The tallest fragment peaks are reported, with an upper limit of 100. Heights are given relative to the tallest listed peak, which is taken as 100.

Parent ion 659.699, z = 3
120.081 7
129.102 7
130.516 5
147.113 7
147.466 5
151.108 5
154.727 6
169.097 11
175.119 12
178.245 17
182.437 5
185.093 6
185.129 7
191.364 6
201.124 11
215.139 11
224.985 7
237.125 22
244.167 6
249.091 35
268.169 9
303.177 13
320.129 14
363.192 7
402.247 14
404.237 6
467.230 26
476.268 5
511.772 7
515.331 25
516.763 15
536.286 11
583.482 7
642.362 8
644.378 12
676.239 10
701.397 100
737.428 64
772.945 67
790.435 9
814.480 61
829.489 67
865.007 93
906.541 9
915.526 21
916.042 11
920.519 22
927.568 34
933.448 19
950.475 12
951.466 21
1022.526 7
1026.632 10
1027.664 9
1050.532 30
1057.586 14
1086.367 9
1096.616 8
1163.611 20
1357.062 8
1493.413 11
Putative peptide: no confident match
Measured neutral mass: 1976.075 Da

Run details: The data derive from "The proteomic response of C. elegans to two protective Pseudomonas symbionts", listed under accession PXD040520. The sample was taken from Caenorhabditis elegans. Recorded for this sample: material: whole body; genotype: wild type; treatment: Pseudomonas lurida MYb11; time: 12 h post L4 (young adult); medium: peptone-free medium plates. Proteolytic enzyme: trypsin. Spectra from Orbitrap Fusion Lumos, fragmentation method HCD.